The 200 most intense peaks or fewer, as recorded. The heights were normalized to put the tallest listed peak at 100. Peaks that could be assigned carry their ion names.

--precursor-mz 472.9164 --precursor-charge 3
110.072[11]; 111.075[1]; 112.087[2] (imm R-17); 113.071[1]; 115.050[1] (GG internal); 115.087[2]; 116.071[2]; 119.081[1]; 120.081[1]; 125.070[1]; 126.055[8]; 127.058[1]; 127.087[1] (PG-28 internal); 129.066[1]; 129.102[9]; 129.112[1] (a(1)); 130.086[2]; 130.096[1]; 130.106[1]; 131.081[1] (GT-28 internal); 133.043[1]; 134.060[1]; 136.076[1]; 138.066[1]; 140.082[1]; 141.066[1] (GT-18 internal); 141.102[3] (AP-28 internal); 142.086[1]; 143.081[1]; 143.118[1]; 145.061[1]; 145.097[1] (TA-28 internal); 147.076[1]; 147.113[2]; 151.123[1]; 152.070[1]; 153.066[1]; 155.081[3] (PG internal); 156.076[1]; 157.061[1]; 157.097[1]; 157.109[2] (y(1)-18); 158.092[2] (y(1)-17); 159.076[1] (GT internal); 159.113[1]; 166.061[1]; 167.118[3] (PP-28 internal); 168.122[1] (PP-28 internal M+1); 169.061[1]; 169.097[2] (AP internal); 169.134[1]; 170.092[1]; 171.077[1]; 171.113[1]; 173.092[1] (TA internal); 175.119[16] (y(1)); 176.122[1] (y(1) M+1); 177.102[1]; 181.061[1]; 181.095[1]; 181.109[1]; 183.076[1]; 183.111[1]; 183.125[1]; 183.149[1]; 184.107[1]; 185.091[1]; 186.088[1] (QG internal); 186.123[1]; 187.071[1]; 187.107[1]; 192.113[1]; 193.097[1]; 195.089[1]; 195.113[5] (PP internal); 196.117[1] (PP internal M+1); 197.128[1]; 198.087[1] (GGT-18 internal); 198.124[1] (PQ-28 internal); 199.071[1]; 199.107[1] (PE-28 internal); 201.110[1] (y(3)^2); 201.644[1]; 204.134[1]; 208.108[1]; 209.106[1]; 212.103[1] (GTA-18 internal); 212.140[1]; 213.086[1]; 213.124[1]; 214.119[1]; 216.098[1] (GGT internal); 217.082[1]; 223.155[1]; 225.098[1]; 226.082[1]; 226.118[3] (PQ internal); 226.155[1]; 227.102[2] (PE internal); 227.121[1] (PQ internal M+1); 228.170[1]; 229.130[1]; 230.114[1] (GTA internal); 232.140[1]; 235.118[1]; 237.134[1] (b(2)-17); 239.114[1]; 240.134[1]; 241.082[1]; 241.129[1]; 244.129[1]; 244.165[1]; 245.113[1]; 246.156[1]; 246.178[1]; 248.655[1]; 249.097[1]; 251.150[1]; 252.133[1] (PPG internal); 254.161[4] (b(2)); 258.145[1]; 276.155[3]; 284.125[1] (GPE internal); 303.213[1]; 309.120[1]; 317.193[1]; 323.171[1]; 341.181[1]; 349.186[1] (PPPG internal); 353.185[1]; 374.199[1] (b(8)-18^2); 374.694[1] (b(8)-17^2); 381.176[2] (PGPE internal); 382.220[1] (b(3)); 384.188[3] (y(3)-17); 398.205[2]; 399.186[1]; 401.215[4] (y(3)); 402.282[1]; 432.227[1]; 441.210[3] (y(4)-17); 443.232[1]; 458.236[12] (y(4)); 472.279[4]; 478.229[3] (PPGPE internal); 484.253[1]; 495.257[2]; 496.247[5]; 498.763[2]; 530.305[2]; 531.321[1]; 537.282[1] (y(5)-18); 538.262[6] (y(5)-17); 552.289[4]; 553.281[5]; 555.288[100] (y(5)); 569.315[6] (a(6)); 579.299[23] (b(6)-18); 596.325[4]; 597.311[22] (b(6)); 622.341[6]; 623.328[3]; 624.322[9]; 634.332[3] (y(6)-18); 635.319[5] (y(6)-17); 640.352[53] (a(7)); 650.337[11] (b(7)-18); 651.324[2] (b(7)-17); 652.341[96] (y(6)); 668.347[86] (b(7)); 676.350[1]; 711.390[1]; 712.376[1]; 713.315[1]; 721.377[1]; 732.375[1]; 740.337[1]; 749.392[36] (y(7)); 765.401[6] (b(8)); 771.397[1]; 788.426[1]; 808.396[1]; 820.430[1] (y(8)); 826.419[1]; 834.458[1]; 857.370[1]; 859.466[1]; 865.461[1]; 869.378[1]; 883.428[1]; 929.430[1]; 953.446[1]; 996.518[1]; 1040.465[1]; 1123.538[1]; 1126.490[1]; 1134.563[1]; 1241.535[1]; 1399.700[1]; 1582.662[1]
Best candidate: RPQGGTAPPPGPER [0.99]
Elemental formula: C60H97N21O19 | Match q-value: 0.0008 | Observed mass: 1415.727 Da | Residues the ladder does not order: R1-P2, G4-T6, P12-E13

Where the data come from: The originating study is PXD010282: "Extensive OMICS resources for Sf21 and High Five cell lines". Organisms in this study: Spodoptera frugiperda and Trichoplusia ni. Sample conditions: strain: Sf21; material: cells; extract: tryptic peptides, high pH reversed-phase prefractionated; method: MaxQuant Andromeda peak list, HCD FTMS. Proteolytic enzyme: trypsin. Multiply charged fragments may be listed at their singly charged m/z, since the data were charge-deconvoluted.